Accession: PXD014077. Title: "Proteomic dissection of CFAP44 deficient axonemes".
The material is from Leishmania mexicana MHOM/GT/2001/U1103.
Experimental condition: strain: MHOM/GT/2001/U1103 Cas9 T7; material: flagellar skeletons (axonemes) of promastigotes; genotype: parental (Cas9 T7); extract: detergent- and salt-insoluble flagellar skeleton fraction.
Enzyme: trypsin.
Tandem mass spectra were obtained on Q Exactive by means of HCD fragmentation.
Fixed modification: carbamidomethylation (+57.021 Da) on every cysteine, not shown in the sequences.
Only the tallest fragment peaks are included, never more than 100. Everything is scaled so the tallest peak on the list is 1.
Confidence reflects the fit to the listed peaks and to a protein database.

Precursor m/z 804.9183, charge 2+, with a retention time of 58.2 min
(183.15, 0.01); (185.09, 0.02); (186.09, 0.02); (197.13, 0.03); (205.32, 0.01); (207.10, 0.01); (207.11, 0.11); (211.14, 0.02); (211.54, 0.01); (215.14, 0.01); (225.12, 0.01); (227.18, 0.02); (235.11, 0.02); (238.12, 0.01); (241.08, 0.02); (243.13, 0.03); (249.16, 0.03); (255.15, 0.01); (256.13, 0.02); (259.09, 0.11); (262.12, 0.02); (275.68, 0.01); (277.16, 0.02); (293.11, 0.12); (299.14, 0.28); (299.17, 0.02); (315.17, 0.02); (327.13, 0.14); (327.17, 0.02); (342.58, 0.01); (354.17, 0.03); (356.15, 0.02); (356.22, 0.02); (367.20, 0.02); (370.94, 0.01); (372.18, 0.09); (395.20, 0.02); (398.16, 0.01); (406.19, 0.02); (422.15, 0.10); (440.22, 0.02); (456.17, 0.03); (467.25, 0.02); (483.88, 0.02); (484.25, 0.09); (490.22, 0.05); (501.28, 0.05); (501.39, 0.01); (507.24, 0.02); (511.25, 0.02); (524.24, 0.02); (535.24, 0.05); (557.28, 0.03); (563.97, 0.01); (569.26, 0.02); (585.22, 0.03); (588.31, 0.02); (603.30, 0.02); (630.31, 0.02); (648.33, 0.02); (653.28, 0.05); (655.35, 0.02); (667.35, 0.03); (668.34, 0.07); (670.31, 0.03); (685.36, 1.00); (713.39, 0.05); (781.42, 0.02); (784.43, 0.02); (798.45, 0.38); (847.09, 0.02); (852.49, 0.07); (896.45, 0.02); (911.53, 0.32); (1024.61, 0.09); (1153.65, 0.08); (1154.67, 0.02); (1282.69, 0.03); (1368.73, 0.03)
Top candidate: YYEELLLPSPSAAR
Est. probability: 0.99
Other possibilities: n/a
PTMs: none; Calculated mass: 1607.8195 Da; Precursor error: +1.6 ppm; Share of listed intensity explained: 77%; Cleavages seen: 8 of 13; Taxon: Leishmania mexicana; Precursor neutral mass: 1607.822 Da
Explained peaks: int LP-CO 183.15 | int PS 185.09 | int LP 211.14 | int EL-CO 215.14 | int EL-H2O 225.12 | int LL 227.18 | int PSA-H2O 238.12 | int EE-H2O 241.08 | int EL 243.13 | int PSA 256.13 | int EE 259.09 | int YE 293.11 | a2 299.14 | b2 327.13 | int PSAA 327.17 | int EEL-H2O 354.17 | int ELL 356.22 | int EEL 372.18 | int YEE 422.15 | b3 456.17 | y5-NH3 484.25 | y5 501.28 | int PSPSAA 511.25 | int YEEL 535.24 | b4 585.22 | y6 588.31 | y7-H2O 667.35 | y7-NH3 668.34 | y7 685.36 | y8-NH3 781.42 | y8 798.45 | y9 911.53 | y10 1024.61 | y11 1153.65 | y12 1282.69